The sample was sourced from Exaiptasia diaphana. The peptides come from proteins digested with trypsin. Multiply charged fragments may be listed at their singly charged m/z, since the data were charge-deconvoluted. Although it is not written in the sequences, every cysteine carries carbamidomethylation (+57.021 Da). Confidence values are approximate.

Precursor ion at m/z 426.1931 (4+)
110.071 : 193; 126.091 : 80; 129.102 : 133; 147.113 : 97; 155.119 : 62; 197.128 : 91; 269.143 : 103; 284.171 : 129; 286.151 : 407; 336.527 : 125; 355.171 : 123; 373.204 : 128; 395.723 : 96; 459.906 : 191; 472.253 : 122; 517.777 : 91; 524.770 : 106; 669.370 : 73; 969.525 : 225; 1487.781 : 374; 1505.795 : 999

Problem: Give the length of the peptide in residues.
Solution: Peptide length = 13 residues.

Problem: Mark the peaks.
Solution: 147.11 [y1]; 284.17 [y2]; 472.25 [y4]; 969.53 [y8]; 286.15 [b2]; 129.10 [y1-H2O]; 355.17 [b3-H3PO4]; 110.07 [imm. H]

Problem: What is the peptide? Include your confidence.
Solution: RES[Phospho]LS[Phospho]PRPFSTHK (prob. 0.98)

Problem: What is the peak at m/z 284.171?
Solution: Ion y2 is the peak at m/z 284.171: the last 2 residues (HK), charge 1+.